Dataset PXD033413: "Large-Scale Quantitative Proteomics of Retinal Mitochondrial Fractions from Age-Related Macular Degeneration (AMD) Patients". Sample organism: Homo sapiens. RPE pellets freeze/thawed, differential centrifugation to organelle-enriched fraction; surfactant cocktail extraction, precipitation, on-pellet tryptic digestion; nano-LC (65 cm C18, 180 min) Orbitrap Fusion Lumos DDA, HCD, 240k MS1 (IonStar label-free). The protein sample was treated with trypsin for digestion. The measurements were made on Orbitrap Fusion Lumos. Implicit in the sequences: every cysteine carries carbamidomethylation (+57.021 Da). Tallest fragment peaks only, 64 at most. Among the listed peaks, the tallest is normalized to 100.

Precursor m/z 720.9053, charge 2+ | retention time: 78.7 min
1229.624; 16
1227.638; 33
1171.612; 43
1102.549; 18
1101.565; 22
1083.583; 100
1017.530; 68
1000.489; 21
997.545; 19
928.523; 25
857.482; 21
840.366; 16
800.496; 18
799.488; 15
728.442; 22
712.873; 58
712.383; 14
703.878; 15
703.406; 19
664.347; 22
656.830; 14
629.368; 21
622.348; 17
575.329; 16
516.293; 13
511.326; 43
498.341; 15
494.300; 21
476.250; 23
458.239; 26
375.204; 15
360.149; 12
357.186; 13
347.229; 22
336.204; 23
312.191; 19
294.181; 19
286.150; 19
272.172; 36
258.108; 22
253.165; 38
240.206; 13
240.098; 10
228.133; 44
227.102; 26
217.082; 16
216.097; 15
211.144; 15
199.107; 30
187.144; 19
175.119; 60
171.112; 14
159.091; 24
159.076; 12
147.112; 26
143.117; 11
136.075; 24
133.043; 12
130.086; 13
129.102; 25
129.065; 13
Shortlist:
#1 LRGWEAVLAAAQR (prob. 99%)
PTMs: none | Molecular formula: C64H105N21O17 | Share of listed intensity explained: 21% | Protein: Reticulophagy regulator 2 (RETREG2, Q8NC44) | Position in protein: 60-72 | Precursor neutral mass: 1439.796 Da | Order not shown by the fragments: L1-R2, G3-W4, A9-Q12
Fragment annotation:
1229.624; 16 "?"
1227.638; 33 "?"
1171.612; 43 "y11"
1102.549; 18 "?"
1101.565; 22 "?"
1083.583; 100 "?"
1017.530; 68 "?"
1000.489; 21 "?"
997.545; 19 "?"
928.523; 25 "y9"
857.482; 21 "?"
840.366; 16 "?"
800.496; 18 "?"
799.488; 15 "y8"
728.442; 22 "y7"
712.873; 58 "?"
712.383; 14 "precursor-17(2+)"
703.878; 15 "?"
703.406; 19 "?"
664.347; 22 "?"
656.830; 14 "?"
629.368; 21 "y6"
622.348; 17 "?"
575.329; 16 "?"
516.293; 13 "y5"
511.326; 43 "?"
498.341; 15 "?"
494.300; 21 "?"
476.250; 23 "?"
458.239; 26 "?"
375.204; 15 "?"
360.149; 12 "?"
357.186; 13 "b6(2+)"
347.229; 22 "?"
336.204; 23 "?"
312.191; 19 "?"
294.181; 19 "?"
286.150; 19 "y2-17"
272.172; 36 "?"
258.108; 22 "?"
253.165; 38 "b2-17"
240.206; 13 "?"
240.098; 10 "?"
228.133; 44 "?"
227.102; 26 "?"
217.082; 16 "?"
216.097; 15 "?"
211.144; 15 "?"
199.107; 30 "?"
187.144; 19 "?"
175.119; 60 "y1"
171.112; 14 "?"
159.091; 24 "immonium W"
159.076; 12 "?"
147.112; 26 "?"
143.117; 11 "?"
136.075; 24 "?"
133.043; 12 "?"
130.086; 13 "?"
129.102; 25 "?"
129.065; 13 "?"
Probable co-eluting peptide: QSGSPEEMVLLPR, charge 2, m/z 721.87; its peaks: b2 216.097, y2 272.172, b4 360.149, y4 498.341, y9 1083.583, y11 1227.638